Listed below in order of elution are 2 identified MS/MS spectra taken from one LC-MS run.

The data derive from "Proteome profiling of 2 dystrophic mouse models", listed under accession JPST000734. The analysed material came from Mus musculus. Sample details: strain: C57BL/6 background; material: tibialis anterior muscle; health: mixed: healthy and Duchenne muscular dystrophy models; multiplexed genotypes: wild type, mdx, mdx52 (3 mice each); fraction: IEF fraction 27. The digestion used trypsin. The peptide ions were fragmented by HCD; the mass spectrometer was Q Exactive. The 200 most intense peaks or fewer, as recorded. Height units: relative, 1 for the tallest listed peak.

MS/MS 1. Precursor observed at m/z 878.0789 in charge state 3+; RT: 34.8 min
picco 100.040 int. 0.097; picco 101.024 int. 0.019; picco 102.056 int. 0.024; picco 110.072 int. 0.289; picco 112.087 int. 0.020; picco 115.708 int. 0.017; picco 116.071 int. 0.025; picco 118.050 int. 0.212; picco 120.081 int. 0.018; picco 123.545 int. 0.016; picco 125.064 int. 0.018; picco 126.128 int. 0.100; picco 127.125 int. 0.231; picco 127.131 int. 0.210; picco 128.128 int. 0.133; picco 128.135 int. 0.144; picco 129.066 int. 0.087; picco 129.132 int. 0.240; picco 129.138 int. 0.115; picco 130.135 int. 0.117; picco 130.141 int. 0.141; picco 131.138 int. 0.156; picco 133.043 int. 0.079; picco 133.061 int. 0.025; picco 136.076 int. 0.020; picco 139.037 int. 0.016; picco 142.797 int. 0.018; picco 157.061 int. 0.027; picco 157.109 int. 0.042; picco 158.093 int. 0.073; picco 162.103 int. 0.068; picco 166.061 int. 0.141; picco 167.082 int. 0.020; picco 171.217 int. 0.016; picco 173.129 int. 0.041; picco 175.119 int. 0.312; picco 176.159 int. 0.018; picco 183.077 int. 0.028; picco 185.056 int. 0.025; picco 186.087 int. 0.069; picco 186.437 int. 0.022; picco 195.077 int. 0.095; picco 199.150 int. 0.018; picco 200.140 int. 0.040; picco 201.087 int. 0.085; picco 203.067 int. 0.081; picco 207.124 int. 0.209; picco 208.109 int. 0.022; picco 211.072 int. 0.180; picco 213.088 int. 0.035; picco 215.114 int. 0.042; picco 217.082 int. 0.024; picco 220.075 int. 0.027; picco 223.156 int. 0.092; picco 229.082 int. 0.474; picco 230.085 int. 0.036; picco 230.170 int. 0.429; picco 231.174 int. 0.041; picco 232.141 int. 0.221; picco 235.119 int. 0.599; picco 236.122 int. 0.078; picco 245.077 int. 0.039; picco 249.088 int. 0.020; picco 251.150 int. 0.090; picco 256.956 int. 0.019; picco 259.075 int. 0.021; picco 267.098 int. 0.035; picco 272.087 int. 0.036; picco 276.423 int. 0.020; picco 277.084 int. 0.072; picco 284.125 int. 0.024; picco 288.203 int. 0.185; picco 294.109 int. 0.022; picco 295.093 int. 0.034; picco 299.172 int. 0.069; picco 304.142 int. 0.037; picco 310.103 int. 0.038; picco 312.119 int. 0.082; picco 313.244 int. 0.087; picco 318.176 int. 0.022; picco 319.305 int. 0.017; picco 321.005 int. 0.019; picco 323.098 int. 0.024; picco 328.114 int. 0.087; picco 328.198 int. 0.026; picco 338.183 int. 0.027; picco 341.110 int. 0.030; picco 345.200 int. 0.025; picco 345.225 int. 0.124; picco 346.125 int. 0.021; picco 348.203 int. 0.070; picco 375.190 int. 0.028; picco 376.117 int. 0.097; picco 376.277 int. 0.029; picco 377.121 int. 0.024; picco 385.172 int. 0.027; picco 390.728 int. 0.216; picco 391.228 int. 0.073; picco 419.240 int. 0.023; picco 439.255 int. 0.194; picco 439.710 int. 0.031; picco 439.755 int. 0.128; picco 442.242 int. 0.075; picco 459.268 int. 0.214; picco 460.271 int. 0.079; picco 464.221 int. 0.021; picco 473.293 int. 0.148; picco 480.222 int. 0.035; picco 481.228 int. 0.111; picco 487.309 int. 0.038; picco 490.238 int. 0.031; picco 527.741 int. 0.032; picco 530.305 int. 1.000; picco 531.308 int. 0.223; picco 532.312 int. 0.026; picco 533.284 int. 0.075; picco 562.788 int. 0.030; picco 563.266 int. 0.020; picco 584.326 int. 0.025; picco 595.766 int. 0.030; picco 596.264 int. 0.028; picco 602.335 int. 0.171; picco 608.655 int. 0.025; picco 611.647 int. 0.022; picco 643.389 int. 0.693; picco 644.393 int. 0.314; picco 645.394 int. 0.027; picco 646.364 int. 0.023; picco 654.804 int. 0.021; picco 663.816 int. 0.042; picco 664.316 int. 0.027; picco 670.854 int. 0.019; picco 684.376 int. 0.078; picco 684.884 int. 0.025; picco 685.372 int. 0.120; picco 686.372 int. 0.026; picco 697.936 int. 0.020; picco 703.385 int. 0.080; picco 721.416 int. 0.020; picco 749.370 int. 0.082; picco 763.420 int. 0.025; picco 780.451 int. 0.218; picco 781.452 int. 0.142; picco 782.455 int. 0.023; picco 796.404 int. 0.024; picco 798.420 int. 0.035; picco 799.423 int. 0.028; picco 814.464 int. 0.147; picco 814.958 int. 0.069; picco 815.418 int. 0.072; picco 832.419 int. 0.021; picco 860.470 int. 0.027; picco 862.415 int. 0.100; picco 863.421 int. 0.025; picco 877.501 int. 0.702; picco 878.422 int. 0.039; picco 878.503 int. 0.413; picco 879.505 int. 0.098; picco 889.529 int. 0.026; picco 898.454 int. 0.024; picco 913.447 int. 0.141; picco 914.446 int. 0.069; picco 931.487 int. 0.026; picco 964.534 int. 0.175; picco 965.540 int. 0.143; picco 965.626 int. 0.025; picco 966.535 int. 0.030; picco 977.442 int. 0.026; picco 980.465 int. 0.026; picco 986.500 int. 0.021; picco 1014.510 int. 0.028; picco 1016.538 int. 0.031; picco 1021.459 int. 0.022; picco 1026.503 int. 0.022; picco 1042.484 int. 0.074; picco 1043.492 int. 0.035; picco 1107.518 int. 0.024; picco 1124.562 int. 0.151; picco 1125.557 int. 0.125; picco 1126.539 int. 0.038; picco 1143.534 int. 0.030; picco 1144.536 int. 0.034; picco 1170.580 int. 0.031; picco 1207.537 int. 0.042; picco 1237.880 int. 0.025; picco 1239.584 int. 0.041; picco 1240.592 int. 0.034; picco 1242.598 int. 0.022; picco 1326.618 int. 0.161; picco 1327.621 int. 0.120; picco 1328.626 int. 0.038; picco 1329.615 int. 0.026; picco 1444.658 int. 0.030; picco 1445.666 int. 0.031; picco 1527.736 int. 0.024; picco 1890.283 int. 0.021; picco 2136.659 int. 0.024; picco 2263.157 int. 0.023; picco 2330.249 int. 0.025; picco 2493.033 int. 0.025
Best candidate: [TMT6plex]-QM[Oxidation]EK[Succinyl]DETVSDC[Carbamidomethyl]SPHIANIGR, high, 90%
Matched peaks: 530.305: y5+; 643.389: y6+; 235.119: PH internal; 230.170: whole tag; 644.393: y6+ M+1; 175.119: y1+; 110.072: immonium H; 129.132: reporter; 127.125: reporter; 531.308: y5+ M+1; 232.141: y2+; 780.451: y7+; 390.728: y7++; 459.268: y4+; 127.131: reporter; 207.124: PH-CO internal; 439.255: y8++; 964.534: y9+; 1326.618: y12+; 131.138: reporter; 1124.562: y10+; 128.135: reporter; 965.540: y9+ M+1; 781.452: y7+ M+1; 130.141: reporter; 913.447: b5-CH4SO+; 128.128: reporter; 439.755: y8++ M+1; 1125.557: y10+ M+1; 345.225: y3+; 1327.621: y12+ M+1; 130.135: reporter; 129.138: reporter; 126.128: reporter; 862.415: b4+; 223.156: HI-CO internal; 251.150: HI internal; 328.114: DET-H2O internal; 203.067: SD internal; 460.271: y4+ M+1; 133.043: immonium C(cam); 236.122: PH internal M+1; 442.242: y4-NH3+; 533.284: PHIAN internal; 1042.484: b6-CH4SO+; 158.093: y1-NH3+; 391.228: y7++ M+1; 277.084: M[Oxidation]E internal; 348.203: PHI internal; 186.087: AN internal; 914.446: b5-CH4SO+ M+1; 299.172: IAN internal; 157.109: y1-H2O+; 1207.537: b7+; 663.816: y12++; 215.114: y2-NH3+; 1239.584: y11+; 231.174: whole tag M+1; 245.077: DE internal; 1328.626: y12+ M+2; 1043.492: b6-CH4SO+ M+1; 480.222: b5-H2O++; 798.420: b4-CH4SO+; 1144.536: b7-CH4SO+ M+1; 1240.592: y11+ M+1; 1445.666: b10-CH4SO+ M+1; 1444.658: b10-CH4SO+; 966.535: y9+ M+2; 1143.534: b7-CH4SO+; 562.788: y10++; 799.423: b4-CH4SO+ M+1; 664.316: y12++ M+1; 645.394: y6+ M+2; 860.470: y8-NH3+; 328.198: y3-NH3+; 532.312: y5+ M+2; 977.442: b5+; 185.056: SD-H2O internal; 863.421: b4+ M+1; 763.420: y7-NH3+; 217.082: DE-CO internal; 102.056: immonium E; 419.240: PHIA internal; 646.364: PHIANI internal; 782.455: y7+ M+2; 654.804: y12-H2O++; 259.075: M[Oxidation]E-H2O internal; 346.125: DET internal; 112.087: immonium R-NH3; 249.088: M[Oxidation]E-CO internal

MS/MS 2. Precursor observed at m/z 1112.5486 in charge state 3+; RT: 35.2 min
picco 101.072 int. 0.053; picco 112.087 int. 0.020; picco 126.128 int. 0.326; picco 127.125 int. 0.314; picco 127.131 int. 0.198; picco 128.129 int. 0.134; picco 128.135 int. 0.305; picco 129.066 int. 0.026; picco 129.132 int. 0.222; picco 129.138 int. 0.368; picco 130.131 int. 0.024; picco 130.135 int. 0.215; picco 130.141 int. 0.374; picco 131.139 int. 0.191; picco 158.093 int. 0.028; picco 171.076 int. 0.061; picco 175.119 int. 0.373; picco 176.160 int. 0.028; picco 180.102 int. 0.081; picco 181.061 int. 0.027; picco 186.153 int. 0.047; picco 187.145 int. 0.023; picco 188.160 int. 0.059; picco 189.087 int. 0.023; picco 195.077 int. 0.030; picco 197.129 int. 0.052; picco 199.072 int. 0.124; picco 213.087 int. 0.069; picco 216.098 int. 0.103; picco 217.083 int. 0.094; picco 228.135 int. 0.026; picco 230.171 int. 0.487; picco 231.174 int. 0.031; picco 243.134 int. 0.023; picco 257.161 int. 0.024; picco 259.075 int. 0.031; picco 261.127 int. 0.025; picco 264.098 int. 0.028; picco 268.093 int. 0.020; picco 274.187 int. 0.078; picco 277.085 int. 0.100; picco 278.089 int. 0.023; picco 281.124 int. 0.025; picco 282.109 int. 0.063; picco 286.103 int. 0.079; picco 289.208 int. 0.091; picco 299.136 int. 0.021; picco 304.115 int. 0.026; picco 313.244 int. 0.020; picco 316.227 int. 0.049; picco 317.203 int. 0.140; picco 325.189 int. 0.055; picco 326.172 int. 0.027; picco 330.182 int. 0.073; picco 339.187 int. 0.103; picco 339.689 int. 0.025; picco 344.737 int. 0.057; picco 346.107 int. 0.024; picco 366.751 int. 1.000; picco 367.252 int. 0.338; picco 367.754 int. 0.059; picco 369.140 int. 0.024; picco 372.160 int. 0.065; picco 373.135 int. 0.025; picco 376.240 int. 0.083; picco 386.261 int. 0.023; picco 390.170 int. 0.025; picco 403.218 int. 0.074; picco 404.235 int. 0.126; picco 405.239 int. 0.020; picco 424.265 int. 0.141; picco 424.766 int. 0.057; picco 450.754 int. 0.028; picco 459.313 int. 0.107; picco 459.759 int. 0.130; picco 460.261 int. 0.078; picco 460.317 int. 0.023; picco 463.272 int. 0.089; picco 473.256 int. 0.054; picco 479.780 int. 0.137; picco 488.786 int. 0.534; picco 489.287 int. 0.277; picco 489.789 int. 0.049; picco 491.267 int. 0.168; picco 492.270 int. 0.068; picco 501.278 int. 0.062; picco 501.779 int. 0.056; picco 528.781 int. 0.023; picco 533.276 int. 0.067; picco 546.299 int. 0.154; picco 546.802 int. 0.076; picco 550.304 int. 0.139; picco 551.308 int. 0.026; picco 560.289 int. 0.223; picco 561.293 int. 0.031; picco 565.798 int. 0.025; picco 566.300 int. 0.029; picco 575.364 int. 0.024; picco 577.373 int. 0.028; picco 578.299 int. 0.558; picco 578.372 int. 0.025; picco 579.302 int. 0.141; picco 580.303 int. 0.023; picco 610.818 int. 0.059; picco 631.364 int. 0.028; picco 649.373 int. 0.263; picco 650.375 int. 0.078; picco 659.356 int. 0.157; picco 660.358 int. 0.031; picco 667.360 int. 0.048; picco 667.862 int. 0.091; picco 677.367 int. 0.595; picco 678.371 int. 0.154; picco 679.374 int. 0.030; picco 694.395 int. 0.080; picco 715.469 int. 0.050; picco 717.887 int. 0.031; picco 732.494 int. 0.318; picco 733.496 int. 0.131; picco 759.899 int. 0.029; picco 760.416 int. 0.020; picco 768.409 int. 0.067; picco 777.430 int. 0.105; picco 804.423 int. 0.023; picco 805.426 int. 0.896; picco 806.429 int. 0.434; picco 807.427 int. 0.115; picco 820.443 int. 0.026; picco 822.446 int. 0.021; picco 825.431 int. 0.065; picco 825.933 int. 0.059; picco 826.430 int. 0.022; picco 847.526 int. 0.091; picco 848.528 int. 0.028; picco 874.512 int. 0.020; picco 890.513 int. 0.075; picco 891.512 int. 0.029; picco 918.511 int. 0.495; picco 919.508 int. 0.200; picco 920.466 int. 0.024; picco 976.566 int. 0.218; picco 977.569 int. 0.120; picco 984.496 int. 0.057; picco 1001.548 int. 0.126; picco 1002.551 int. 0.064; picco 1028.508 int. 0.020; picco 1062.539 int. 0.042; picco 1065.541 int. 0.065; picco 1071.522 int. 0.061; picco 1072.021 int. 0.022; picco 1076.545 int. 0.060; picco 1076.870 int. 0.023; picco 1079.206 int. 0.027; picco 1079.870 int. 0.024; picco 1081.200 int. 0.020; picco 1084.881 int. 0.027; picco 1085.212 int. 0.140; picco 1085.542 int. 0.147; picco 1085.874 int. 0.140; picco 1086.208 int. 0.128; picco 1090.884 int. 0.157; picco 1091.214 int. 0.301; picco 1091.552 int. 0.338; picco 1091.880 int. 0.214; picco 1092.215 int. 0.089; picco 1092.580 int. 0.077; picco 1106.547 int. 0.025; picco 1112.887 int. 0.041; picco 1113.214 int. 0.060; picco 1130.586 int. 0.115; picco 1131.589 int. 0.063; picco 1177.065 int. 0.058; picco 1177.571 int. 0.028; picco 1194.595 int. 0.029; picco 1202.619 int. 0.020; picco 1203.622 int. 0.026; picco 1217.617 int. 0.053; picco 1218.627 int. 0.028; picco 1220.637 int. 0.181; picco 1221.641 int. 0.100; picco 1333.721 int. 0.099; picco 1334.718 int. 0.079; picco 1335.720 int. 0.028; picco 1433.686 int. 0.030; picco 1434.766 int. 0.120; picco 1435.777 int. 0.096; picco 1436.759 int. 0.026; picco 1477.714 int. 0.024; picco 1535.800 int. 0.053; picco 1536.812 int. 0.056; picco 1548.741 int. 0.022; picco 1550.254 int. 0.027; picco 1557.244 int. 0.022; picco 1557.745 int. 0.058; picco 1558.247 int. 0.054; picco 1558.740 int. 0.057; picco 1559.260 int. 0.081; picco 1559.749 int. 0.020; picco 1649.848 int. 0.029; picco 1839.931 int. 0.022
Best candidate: [TMT6plex]-SSSSVQLM[Oxidation]ESSESTNTTIEDEDTK[TMT6plex]VR with an M+1 precursor, very high, 98%
Matched peaks: 366.751: y4++; 805.426: b6+; 677.367: b5+; 578.299: b4+; 488.786: y6++; 918.511: b7+; 230.171: whole tag; 806.429: b6+ M+1; 130.141: reporter; 175.119: y1+; 129.138: reporter; 367.252: y4++ M+1; 1091.552: precursor-CH4SO+++ M+2; 126.128: reporter; 732.494: y4+; 127.125: reporter; 128.135: reporter; 1091.214: precursor-CH4SO+++ M+1; 489.287: y6++ M+1; 649.373: a5+; 560.289: b4-H2O+; 129.132: reporter; 976.566: y6+; 130.135: reporter; 1091.880: precursor-CH4SO+++ M+3; 919.508: b7+ M+1; 127.131: reporter; 131.139: reporter; 1220.637: y8+; 491.267: b3+; 659.356: b5-H2O+; 1090.884: precursor-CH4SO+++; 678.371: b5+ M+1; 546.299: y7++; 579.302: b4+ M+1; 424.265: y5++; 317.203: b1+; 550.304: a4+; 479.780: y6-H2O++; 128.129: reporter; 733.496: y4+ M+1; 404.235: b2+; 1001.548: b8-CH4SO+; 199.072: ES-H2O internal; 1434.766: y10+; 977.569: y6+ M+1; 807.427: b6+ M+2; 1130.586: b9-CH4SO+; 459.313: TK[TMT6plex] internal; 777.430: a6+; 216.098: TN internal; 277.085: M[Oxidation]E internal; 1221.641: y8+ M+1; 1333.721: y9+; 1435.777: y10+ M+1; 217.083: ES internal; 289.208: a1+; 847.526: y5+; 667.862: y9++ M+1; 463.272: a3+; 376.240: a2+; 286.103: ESS-H2O internal; 1334.718: y9+ M+1; 650.375: a5+ M+1; 274.187: y2+; 546.802: y7++ M+1; 890.513: a7+; 492.270: b3+ M+1; 768.409: y11++; 825.431: y12++; 372.160: LM[Oxidation]E-H2O internal; 1065.541: b8+; 1002.551: b8-CH4SO+ M+1; 1131.589: b9-CH4SO+ M+1; 171.076: ST-H2O internal; 367.754: y4++ M+2; 610.818: y8++; 825.933: y12++ M+1; 424.766: y5++ M+1; 473.256: b3-H2O+; 1217.617: b10-CH4SO+; 101.072: immonium Q; 715.469: y4-NH3+; 316.227: y3++; 489.789: y6++ M+2; 667.360: y9++; 717.887: y10++; 561.293: b4-H2O+ M+1; 259.075: M[Oxidation]E-H2O internal; 231.174: whole tag M+1; 660.358: b5-H2O+ M+1; 679.374: b5+ M+2; 759.899: y11-NH3++; 891.512: a7+ M+1; 1649.848: y12+; 1194.595: b9+; 848.528: y5+ M+1; 1218.627: b10-CH4SO+ M+1; 1335.720: y9+ M+2; 158.093: y1-NH3+; 551.308: a4+ M+1; 304.115: ESS internal; 228.135: VQ internal; 1203.622: y8-H2O+ M+1; 390.170: LM[Oxidation]E internal; 1106.547: precursor-NH3+++; 261.127: LM[Oxidation] internal; 257.161: y2-NH3+; 130.131: reporter; 243.134: IE internal; 460.317: TK[TMT6plex] internal M+1; 189.087: ST internal; 278.089: M[Oxidation]E internal M+1; 580.303: b4+ M+2; 826.430: y12++ M+2; 405.239: b2+ M+1; 1202.619: y8-H2O+; 112.087: immonium R-NH3